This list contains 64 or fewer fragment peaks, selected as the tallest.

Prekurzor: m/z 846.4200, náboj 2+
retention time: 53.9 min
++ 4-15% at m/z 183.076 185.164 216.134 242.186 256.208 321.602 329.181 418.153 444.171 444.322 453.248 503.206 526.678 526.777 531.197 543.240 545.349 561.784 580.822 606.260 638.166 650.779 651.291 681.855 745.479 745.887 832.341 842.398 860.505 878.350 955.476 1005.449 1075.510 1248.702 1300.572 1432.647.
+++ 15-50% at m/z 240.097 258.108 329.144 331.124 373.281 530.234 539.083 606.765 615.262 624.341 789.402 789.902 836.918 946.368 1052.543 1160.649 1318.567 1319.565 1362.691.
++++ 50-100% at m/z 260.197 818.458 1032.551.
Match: [Carbamyl]-ASGADSKGDDLSTAILK [probable]
Formula: C69H118N20O29; Intensity explained: 44%; Bonds covered: 11 of 16; Source protein: Transitional endoplasmic reticulum ATPase (VCP, P55072); Location: 2-18; Protein's organism: Homo sapiens
Labelled peaks: 242.186: y2-H2O | 260.197: y2 | 331.124: internal SGAD | 373.281: y3 | 444.322: y4 | 580.822: y11^2 | 624.341: y12^2 | 681.855: y13^2 | 745.479: y7 | 745.887: y15^2 | 789.402: y16^2 | 789.902: y16^2+i | 832.341: b9 | 860.505: y8 | 1032.551: y10 | 1160.649: y11 | 1319.565: b14 | 1362.691: y13 | 1432.647: b15

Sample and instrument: Sample species: Homo sapiens. Conditions of this sample: material: exosomes (extracellular vesicles) from AML blasts; clinical group: acute myeloid leukemia; method: LC-MS/MS, Q Exactive. Enzyme used for proteolysis: trypsin. Ion dissociation was performed by HCD.